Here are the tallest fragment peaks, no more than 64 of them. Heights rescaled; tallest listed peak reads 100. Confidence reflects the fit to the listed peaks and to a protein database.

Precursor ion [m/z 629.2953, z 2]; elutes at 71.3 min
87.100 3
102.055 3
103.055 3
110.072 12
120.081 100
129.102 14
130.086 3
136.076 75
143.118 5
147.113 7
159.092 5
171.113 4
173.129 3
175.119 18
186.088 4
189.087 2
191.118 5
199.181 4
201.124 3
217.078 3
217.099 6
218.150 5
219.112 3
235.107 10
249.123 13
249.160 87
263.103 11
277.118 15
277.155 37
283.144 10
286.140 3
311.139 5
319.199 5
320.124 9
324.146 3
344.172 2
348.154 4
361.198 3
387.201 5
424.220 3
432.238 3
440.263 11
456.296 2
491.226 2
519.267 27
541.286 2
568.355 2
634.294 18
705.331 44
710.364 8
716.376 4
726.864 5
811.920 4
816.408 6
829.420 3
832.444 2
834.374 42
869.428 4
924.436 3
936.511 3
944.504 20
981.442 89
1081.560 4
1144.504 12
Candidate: LYFEADSAWR
Conf.: 0.99
Modified residues: none
Elemental formula: C59H80N14O17
Explained intensity: 74%
Backbone bonds with an ion: 9 of 9
Explained peaks: imm(E) 102.055 | imm(F) 120.081 | imm(Y) 136.076 | imm(W) 159.092 | y1 175.119 | int FE-CO 249.123 | a2 249.160 | int FE 277.118 | b2 277.155 | int YF-CO 283.144 | int YF 311.139 | y2-NH3 344.172 | int FEA 348.154 | y2 361.198 | b3 424.220 | y3 432.238 | y8++ 491.226 | y4 519.267 | y5 634.294 | y6 705.331 | y7 834.374 | y8 981.442 | y9 1144.504
Probably mixed in: FDGLANWHPDVQSVTAK, charge 3, m/z 628.98; its peaks: y1 147.113 | y2 218.150 | b2 263.103 | y3 319.199 | b3 320.124 | y9 944.504 | y10 1081.560

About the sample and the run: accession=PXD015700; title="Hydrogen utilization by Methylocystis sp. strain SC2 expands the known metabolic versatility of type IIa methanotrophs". Derived from Methylocystis hydrogenophila. Conditions of this sample: strain: SC2; material: cells. The protein sample was treated with trypsin for digestion. The mass spectrometer used for acquisition was Q Exactive.